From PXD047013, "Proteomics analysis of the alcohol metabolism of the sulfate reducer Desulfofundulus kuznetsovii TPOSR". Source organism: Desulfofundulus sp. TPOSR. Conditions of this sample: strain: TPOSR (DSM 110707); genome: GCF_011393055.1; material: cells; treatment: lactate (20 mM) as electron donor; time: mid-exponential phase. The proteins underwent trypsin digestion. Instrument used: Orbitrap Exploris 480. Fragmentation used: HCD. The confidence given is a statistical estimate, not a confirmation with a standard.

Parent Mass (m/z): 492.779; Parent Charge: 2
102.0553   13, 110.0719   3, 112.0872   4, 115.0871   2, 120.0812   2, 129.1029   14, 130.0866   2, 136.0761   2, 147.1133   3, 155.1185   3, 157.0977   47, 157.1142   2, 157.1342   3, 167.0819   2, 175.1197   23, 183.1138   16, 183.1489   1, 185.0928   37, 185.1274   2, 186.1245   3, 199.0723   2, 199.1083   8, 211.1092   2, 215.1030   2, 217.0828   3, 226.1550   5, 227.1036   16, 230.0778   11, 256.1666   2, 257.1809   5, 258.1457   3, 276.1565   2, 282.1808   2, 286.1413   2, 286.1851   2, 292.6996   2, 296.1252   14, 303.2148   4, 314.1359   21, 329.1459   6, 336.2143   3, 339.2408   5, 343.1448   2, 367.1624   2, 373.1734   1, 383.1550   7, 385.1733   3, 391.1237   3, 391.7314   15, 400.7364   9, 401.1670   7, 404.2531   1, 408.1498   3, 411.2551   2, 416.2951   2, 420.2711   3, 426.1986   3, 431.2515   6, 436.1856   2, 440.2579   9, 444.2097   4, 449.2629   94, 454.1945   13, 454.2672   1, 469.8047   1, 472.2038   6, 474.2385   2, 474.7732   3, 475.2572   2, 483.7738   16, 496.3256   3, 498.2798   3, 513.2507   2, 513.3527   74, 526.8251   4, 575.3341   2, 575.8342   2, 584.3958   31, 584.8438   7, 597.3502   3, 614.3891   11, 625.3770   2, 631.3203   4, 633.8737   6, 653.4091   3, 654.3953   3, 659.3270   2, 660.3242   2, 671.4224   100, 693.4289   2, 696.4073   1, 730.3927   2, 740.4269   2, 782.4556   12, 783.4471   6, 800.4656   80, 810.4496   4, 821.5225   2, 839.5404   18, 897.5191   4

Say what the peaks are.
ion	m/z
imm(E)	102.06
imm(R-NH3)	112.09
a(2)	157.10
b(2)-H2O	167.08
y(1)	175.12
b(2)	185.09
int. ES-H2O	199.07
int. PE-CO	199.11
int. ES	217.08
int. PE	227.10
y(4)^2+	257.18
int. API	282.18
a(3)	286.14
y(2)-NH3	286.19
y(5)^2+	292.70
b(3)-H2O	296.13
y(2)	303.21
b(3)	314.14
y(6)^2+	336.21
int. PIK	339.24
a(4)	373.17
b(4)-H2O	383.16
int. PESA	385.17
y(7)-H2O^2+	391.73
y(7)^2+	400.74
b(4)	401.17
y(3)	416.30
y(8)-H2O^2+	440.26
a(5)	444.21
y(8)^2+	449.26
b(5)-H2O	454.19
b(5)	472.20
parent-H2O^2+	483.77
y(4)-NH3	496.33
y(4)	513.35
y(5)	584.40
y(6)-H2O	653.41
y(6)-NH3	654.40
y(6)	671.42
y(7)-H2O	782.46
y(7)	800.47
y(8)	897.52

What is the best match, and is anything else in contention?
SPESAPIKR
Certainty: 0.99

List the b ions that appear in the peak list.
b2, b3, b4 and b5.

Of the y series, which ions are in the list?
y1, y2, y3, y4, y5, y6, y7 and y8.